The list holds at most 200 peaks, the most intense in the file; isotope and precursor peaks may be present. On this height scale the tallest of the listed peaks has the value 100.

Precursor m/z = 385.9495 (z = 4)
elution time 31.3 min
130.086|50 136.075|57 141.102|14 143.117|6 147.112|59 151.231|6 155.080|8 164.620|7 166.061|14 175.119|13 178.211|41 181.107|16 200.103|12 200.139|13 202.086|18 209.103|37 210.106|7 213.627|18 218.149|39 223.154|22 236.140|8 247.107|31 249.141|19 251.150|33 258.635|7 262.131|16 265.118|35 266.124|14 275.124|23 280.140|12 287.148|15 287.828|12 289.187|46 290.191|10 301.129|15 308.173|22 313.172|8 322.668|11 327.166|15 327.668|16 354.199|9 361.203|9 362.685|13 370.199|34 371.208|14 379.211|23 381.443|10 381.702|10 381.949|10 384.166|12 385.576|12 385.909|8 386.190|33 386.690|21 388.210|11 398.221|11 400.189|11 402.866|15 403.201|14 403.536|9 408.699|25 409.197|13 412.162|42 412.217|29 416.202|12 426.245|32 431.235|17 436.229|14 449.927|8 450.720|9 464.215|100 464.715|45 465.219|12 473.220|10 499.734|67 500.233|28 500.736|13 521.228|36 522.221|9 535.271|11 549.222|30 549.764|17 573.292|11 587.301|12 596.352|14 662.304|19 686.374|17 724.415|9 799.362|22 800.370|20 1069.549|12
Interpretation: EYHHLHQAVHAAK (confidence 0.99)
Modifications: none | Matched intensity: 62% | Bonds covered: 8 of 12 | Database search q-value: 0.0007 | Protein's organism: Homo sapiens | Neutral mass: 1539.769 Da | Residues whose order the peaks leave open: E1-H3, H4-L5, A8-V9
Peak labels: 130.086 = y(1)-NH3; 136.075 = imm(Y); 147.112 = y(1); 181.107 = internal HA-CO; 200.103 = internal QA; 200.139 = y(2)-H2O; 209.103 = internal HA; 210.106 = internal HA 13C; 213.627 = y(4)²⁺; 218.149 = y(2); 223.154 = internal HL-CO; 251.150 = internal HL; 265.118 = a(2); 266.124 = internal HQ; 275.124 = internal HH; 280.140 = internal HAA; 287.828 = y(8)³⁺; 289.187 = y(3); 290.191 = y(3) 13C; 301.129 = internal YH; 308.173 = internal AVH; 354.199 = y(7)-NH3²⁺; 371.208 = y(10)³⁺; 379.211 = internal LHQ; 381.443 = precursor-H2O⁴⁺; 388.210 = internal HHL; 400.189 = b(6)-H2O²⁺; 412.162 = b(3)-H2O; 426.245 = y(4); 431.235 = y(8)²⁺; 436.229 = internal HQAV; 464.215 = b(7)-H2O²⁺; 464.715 = b(7)-H2O²⁺ 13C; 465.219 = b(7)-H2O²⁺ 13C2; 473.220 = b(7)²⁺; 499.734 = b(8)-H2O²⁺; 500.233 = b(8)-H2O²⁺ 13C; 500.736 = b(8)-H2O²⁺ 13C2; 549.222 = b(4)-H2O; 549.764 = b(9)-NH3²⁺; 596.352 = y(6); 662.304 = b(5)-H2O; 724.415 = y(7); 799.362 = b(6)-H2O; 800.370 = b(6)-H2O 13C

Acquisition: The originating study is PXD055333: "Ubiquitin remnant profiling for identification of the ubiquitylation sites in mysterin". Organism of origin: Homo sapiens. Recorded for this sample: strain: HEK293T; material: cells; genotype: mysterin RZ finger mutant (H4509A) overexpression; extract: K-ε-GG ubiquitin remnant peptide enrichment. Protein cleavage by trypsin. Fragment spectra were generated by HCD and measured on Orbitrap Fusion Lumos.